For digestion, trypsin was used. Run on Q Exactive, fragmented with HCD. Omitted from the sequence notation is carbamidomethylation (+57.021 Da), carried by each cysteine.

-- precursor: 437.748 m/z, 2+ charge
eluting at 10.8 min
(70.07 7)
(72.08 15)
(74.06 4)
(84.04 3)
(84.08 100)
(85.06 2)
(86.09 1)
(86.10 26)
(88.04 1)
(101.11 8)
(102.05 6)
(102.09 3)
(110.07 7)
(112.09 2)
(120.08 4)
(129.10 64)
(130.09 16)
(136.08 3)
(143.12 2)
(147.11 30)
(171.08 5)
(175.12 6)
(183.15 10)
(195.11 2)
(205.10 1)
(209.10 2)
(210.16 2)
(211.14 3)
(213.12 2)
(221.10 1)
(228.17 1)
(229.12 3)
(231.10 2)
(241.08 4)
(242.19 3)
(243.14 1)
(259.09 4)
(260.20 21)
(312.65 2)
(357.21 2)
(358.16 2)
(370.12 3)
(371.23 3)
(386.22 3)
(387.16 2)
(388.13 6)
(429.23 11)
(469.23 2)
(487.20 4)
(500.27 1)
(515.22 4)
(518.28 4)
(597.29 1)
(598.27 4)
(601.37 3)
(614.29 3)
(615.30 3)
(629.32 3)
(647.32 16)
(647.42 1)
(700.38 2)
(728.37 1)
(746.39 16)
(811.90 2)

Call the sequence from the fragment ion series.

Precursor (2+) at m/z 437.748: neutral mass 873.481 Da.

Take water plus a proton (19.018) as the start and read the y series from the C-terminus:
y1 147.11: +128.09 = K
y2 260.20: +113.09 = L/I
y4 518.28: +258.08 = perhaps E + E
y5 647.32: +129.04 = E
y6 746.39: +99.07 = V
Subtracting the last y ion from MH+: 128.10 = K

b series, N-terminal end first, starting from the mass of a proton (1.007):
b2 228.17: +227.16 = a gap consistent with K + V
b3 357.21: +129.04 = E
b5 615.30: +258.09 = perhaps E + E
What remains between the final b ion and the whole peptide (MH+, less water)? 241.18 = a gap consistent with K + L/I

Reading, N- to C-terminus: KVE[258.09]LK (unresolved stretches are given as masses). Read L as L or I.

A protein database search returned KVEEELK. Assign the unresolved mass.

- EE: calculated 258.085, observed 258.09
Total: 873.481 Da calculated, 873.481 Da from the precursor.

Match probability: 0.90
Alternative assignments: VKEEEIK (0.10)
Fragment ions (best match): 72.08 = immonium V, 84.04 = immonium E-H2O, 84.08 = immonium K-NH3, 86.10 = immonium L/I, 101.11 = a1, 102.05 = immonium E, 129.10 = y1-H2O, 130.09 = y1-NH3, 147.11 = y1, 210.16 = b2-H2O, 211.14 = b2-NH3, 228.17 = b2, 242.19 = y2-H2O, 260.20 = y2, 357.21 = b3, 358.16 = internal VEE, 370.12 = internal EEE-H2O, 371.23 = y3-H2O, 388.13 = internal EEE, 429.23 = precursor-NH3++, 469.23 = b4-NH3, 487.20 = internal VEEE, 500.27 = y4-H2O, 518.28 = y4, 597.29 = b5-H2O, 598.27 = b5-NH3, 615.30 = b5, 629.32 = y5-H2O, 647.32 = y5, 746.39 = y6